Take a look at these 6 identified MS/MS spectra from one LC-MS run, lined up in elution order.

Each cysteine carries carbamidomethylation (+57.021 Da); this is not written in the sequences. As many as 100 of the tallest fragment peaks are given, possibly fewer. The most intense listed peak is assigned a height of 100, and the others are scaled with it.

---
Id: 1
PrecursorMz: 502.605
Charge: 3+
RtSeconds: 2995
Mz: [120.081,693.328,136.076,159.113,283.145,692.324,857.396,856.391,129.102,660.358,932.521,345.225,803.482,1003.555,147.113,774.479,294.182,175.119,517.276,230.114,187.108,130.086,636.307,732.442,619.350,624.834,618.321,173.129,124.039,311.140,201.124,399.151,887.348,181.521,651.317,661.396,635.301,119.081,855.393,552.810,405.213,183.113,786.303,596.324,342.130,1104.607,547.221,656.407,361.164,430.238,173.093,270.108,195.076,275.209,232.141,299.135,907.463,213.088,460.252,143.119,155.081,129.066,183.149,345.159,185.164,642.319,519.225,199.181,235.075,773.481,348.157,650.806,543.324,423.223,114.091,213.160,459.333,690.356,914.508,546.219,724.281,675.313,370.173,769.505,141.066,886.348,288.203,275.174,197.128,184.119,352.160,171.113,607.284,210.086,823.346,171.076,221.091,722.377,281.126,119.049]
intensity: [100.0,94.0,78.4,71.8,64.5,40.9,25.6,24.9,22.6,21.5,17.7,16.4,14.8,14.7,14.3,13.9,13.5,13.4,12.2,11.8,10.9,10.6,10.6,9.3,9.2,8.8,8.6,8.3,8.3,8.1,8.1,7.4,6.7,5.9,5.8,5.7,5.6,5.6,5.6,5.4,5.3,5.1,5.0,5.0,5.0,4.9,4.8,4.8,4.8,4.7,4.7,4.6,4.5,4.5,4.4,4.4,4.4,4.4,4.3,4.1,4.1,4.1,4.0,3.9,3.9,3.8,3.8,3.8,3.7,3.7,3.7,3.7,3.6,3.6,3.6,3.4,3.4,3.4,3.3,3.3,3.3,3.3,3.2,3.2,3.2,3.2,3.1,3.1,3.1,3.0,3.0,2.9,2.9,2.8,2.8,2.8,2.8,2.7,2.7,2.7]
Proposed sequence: SVAGSTAEALCALKK
Probability correct: 99%
Mods: only the fixed ones
Monoisotopic mass: 1504.7919 Da
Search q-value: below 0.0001
Protein match: FAD-binding FR-type domain-containing protein (KIW84_065957, A0A9D5AAH0)
Protein's organism: Pisum sativum
Marked peaks:
- y1-H2O+, 129.10
- y1-NH3+, 130.09
- y1+, 147.11
- a2+, 159.11
- b2+, 187.11
- y2+, 275.21
- internal ALC, 345.16
- y4+, 459.33
- y10++, 552.81
- y11++, 596.32
- y12++, 624.83
- y13++, 660.36
- y6+, 732.44
- y7+, 803.48
- y8-H2O+, 914.51
- y8+, 932.52
- y9+, 1003.56
- y10+, 1104.61
Apparently also in the isolation window: FYGPDEFK (2+, m/z 501.73): y2+ 294.18, b2+ 311.14, y3+ 423.22, y5+ 635.30, y6+ 692.32, y7+ 855.39

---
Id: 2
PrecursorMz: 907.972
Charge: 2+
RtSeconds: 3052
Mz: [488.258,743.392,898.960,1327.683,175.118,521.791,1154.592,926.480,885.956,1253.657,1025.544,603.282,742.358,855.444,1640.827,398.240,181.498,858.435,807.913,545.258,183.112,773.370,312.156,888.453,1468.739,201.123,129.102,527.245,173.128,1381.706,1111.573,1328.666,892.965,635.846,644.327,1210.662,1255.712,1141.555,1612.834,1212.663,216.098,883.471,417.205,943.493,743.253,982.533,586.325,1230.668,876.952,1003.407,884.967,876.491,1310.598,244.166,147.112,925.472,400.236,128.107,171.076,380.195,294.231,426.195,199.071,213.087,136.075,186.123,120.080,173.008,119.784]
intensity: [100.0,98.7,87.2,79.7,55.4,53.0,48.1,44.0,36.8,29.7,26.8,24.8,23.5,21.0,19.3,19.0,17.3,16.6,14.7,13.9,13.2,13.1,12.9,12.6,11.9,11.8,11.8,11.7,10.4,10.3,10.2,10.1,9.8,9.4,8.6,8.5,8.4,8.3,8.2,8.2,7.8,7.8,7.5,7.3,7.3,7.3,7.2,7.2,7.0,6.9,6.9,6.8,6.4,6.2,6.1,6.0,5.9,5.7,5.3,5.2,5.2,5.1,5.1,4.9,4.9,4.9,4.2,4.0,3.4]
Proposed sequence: VTESQVEVAIRDNAQR
Probability correct: 99%
Mods: none
Monoisotopic mass: 1813.9282 Da
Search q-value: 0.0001
Marked peaks:
- a2+, 173.13
- y1+, 175.12
- b2-H2O+, 183.11
- b2+, 201.12
- internal SQ, 216.10
- b3-H2O+, 312.16
- b4+, 417.21
- y4+, 488.26
- y9++, 521.79
- b5-H2O+, 527.25
- b5+, 545.26
- y5+, 603.28
- y11++, 635.85
- b6+, 644.33
- y6-NH3+, 742.36
- y13++, 743.39
- b7+, 773.37
- y14++, 807.91
- y7-NH3+, 855.44
- y15++, 858.44
- parent-H2O++, 898.96
- b9-H2O+, 925.47
- y8-NH3+, 926.48
- y8+, 943.49
- y9-NH3+, 1025.54
- y10-NH3+, 1154.59
- b11+, 1212.66
- y11-NH3+, 1253.66
- b12+, 1327.68
- y12-NH3+, 1381.71
- y13-NH3+, 1468.74
- a15+, 1612.83
- b15+, 1640.83

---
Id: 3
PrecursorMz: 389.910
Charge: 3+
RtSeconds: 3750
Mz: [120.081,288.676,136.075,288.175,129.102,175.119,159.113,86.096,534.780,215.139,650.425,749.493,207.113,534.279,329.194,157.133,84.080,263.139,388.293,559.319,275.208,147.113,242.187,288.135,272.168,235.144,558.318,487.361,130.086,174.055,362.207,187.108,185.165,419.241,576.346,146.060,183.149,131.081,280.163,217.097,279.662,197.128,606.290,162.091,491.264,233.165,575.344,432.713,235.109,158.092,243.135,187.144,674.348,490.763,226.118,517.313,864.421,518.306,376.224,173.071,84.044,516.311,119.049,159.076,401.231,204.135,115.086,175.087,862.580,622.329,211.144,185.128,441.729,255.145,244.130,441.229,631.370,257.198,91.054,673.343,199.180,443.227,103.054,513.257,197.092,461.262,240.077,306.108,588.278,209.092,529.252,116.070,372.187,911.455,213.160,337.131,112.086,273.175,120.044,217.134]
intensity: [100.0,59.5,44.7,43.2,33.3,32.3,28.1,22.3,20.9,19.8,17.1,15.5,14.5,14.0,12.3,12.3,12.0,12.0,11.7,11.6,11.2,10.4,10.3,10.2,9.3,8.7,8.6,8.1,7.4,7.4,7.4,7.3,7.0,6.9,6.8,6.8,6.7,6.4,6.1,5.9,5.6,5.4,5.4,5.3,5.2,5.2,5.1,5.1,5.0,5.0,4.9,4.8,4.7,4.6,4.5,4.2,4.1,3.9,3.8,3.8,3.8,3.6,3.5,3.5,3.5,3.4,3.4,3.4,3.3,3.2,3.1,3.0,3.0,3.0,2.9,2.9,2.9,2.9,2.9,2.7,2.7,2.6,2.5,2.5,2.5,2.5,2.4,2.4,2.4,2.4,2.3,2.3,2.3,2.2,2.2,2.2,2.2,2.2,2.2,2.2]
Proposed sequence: FSAIVYVLKK
Probability correct: 99%
Mods: none
Monoisotopic mass: 1166.7063 Da
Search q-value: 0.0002
Marked peaks:
- K-NH3 immonium, 84.08
- L/I immonium, 86.10
- F immonium, 120.08
- y1-H2O+, 129.10
- y1-NH3+, 130.09
- Y immonium, 136.08
- y1+, 147.11
- a2+, 207.11
- b2-H2O+, 217.10
- b2+, 235.11
- y2-H2O+, 257.20
- y2+, 275.21
- b3-H2O+, 288.14
- internal VYV, 362.21
- internal IVY, 376.22
- y3+, 388.29
- y4+, 487.36
- y5+, 650.43
- y6+, 749.49
- y7+, 862.58

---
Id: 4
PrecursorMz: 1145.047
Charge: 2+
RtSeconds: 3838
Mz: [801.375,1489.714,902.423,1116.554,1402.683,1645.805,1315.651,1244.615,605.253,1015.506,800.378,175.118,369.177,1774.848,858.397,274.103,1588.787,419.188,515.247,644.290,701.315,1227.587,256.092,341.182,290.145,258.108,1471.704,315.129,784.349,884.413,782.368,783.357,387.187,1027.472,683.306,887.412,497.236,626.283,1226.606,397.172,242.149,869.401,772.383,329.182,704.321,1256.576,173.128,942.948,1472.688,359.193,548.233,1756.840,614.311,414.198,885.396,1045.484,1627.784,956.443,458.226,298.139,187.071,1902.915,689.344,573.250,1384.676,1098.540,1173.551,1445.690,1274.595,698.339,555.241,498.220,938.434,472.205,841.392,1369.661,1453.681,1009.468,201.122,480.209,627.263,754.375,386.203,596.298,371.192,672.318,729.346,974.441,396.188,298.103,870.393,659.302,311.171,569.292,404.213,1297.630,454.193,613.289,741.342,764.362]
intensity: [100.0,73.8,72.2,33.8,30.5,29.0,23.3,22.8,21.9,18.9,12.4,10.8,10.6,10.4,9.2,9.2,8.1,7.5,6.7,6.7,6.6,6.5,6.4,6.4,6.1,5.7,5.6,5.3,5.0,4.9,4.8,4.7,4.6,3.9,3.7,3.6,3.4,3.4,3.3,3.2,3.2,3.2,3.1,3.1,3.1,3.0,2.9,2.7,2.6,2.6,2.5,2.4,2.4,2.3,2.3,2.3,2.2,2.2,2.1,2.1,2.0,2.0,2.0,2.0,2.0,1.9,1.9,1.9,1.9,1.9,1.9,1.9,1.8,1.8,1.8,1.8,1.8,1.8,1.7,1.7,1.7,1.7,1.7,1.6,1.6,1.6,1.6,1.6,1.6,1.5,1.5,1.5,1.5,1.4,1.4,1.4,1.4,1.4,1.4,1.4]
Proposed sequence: ADSLQEGVSSAQTITPVGEEDR
Probability correct: 99%
Mods: none
Monoisotopic mass: 2288.0768 Da
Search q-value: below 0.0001
Protein match: LETM1-like protein (KIW84_062264, A0A9D4W7Y5)
Protein's organism: Pisum sativum
Marked peaks:
- internal SL-CO, 173.13
- y1+, 175.12
- b2+, 187.07
- internal SL, 201.12
- internal LQ, 242.15
- b3-H2O+, 256.09
- internal QE, 258.11
- b3+, 274.10
- y2+, 290.15
- internal SLQ-H2O, 311.17
- internal QEG, 315.13
- internal SLQ, 329.18
- a4+, 359.19
- b4-H2O+, 369.18
- internal LQE, 371.19
- b4+, 387.19
- internal QEGV, 414.20
- y3+, 419.19
- internal SLQE, 458.23
- b5-H2O+, 497.24
- b5-NH3+, 498.22
- b5+, 515.25
- y4+, 548.23
- y5+, 605.25
- b6-H2O+, 626.28
- b6-NH3+, 627.26
- b6+, 644.29
- b7-H2O+, 683.31
- b7+, 701.32
- y6+, 704.32
- a8+, 772.38
- b8-H2O+, 782.37
- b8-NH3+, 783.36
- y7-NH3+, 784.35
- b8+, 800.38
- y7+, 801.38
- b9-H2O+, 869.40
- b9-NH3+, 870.39
- y8-H2O+, 884.41
- y8-NH3+, 885.40
- b9+, 887.41
- y8+, 902.42
- y18-H2O++, 942.95
- b10-H2O+, 956.44
- b10+, 974.44
- y9+, 1015.51
- b11-H2O+, 1027.47
- b11+, 1045.48
- y10-H2O+, 1098.54
- y10+, 1116.55
- b12+, 1173.55
- y11-H2O+, 1226.61
- y11-NH3+, 1227.59
- y11+, 1244.62
- b13-H2O+, 1256.58
- b13+, 1274.60
- y12-H2O+, 1297.63
- y12+, 1315.65
- b14-H2O+, 1369.66
- y13-H2O+, 1384.68
- y13+, 1402.68
- b15-NH3+, 1471.70
- y14-NH3+, 1472.69
- y14+, 1489.71
- y15+, 1588.79
- y16-H2O+, 1627.78
- y16+, 1645.81
- y17-H2O+, 1756.84
- y17+, 1774.85
- y18+, 1902.92

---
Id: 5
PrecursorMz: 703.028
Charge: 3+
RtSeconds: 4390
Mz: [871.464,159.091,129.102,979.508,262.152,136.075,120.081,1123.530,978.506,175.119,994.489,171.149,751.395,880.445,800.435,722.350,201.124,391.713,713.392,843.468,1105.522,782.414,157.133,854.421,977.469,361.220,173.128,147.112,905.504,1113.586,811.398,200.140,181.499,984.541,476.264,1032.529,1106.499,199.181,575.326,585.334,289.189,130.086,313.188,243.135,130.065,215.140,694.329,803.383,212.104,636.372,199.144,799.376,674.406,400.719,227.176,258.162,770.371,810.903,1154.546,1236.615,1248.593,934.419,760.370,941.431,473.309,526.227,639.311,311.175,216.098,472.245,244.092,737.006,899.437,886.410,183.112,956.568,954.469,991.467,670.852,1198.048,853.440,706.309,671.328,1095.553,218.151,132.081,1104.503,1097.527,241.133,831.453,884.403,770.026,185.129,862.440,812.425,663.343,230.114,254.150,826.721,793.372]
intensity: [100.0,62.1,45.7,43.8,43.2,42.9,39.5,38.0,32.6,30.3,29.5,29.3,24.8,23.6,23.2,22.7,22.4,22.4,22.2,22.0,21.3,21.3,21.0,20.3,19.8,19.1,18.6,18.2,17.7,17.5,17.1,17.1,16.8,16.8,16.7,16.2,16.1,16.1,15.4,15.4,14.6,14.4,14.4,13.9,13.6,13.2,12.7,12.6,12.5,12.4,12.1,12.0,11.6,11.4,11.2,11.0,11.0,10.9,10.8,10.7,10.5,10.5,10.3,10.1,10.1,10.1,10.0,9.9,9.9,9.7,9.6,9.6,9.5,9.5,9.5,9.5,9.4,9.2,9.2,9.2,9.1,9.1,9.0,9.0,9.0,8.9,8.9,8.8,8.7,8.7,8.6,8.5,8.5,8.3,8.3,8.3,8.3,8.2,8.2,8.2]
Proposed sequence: LRSDLQSAIENEDYALAAK
Probability correct: 99%
Mods: none
Monoisotopic mass: 2106.0593 Da
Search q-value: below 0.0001
Protein match: Hemimethylated DNA-binding domain-containing protein (KIW84_023745, A0A9D4YDR4)
Protein's organism: Pisum sativum
Marked peaks:
- y1-H2O+, 129.10
- y1-NH3+, 130.09
- Y immonium, 136.08
- y1+, 147.11
- y2-H2O+, 200.14
- y2-NH3+, 201.12
- y2+, 218.15
- y3+, 289.19
- b7-H2O++, 391.71
- b7++, 400.72
- b4+, 472.25
- y5+, 473.31
- b5+, 585.33
- y6+, 636.37
- b6+, 713.39
- y7+, 751.40
- b7-H2O+, 782.41
- b7+, 800.44
- a8+, 843.47
- b8-H2O+, 853.44
- b8-NH3+, 854.42
- y8-H2O+, 862.44
- b8+, 871.46
- y8+, 880.45
- y9-NH3+, 977.47
- b9+, 984.54
- y9+, 994.49
- y10-H2O+, 1105.52
- y10-NH3+, 1106.50
- b10+, 1113.59
- y10+, 1123.53
- y11+, 1236.62

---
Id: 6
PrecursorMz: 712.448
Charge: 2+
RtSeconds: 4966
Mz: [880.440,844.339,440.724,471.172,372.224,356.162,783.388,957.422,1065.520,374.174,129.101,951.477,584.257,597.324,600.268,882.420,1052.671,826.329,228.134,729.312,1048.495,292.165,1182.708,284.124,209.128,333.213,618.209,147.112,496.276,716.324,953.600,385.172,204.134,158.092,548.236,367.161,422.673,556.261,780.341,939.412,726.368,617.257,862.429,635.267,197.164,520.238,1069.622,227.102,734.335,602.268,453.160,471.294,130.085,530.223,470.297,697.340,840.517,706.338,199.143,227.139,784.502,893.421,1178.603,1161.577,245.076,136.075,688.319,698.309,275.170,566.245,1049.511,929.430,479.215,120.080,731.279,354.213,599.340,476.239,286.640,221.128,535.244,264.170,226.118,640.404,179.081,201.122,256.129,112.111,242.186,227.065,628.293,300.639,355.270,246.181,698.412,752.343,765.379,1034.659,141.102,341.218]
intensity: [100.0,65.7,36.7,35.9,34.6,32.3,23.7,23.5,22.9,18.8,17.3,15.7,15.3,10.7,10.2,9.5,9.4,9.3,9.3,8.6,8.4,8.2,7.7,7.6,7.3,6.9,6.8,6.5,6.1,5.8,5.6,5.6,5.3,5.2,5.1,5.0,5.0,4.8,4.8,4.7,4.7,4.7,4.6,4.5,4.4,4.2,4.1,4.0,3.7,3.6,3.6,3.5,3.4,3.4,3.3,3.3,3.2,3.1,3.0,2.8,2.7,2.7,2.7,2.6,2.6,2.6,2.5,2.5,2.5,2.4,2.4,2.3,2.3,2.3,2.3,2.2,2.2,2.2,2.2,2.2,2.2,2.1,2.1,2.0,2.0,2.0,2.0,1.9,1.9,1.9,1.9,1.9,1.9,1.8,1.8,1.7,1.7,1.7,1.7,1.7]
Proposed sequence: KILDGISLLVPAGK
Probability correct: 90%
Mods: none
Monoisotopic mass: 1422.8810 Da
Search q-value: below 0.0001
Protein match: ABC transporter B member 25 (KIW84_021583, A0A9D4Y885)
Protein's organism: Pisum sativum
Marked peaks:
- y1-H2O+, 129.10
- y1-NH3+, 130.09
- y1+, 147.11
- y2+, 204.13
- b2+, 242.19
- y3+, 275.17
- y4-H2O+, 354.21
- b3+, 355.27
- y4+, 372.22
- b4+, 470.30
- y5+, 471.29
- b6+, 640.40
- b8+, 840.52
- b9+, 953.60
- b10-H2O+, 1034.66
- b10+, 1052.67
- y11+, 1069.62
- y12+, 1182.71

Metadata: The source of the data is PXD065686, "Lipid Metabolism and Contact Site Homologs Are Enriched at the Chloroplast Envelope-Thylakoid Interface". Origin (species): Lathyrus oleraceus. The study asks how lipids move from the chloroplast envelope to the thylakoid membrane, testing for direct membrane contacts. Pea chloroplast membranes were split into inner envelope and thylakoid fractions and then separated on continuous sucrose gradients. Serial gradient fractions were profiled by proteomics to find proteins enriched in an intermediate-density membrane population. The sample: material: chloroplast membrane fraction; extract: sucrose gradient membrane fraction, in-gel tryptic digest. Enzyme: trypsin. Run on Orbitrap Eclipse.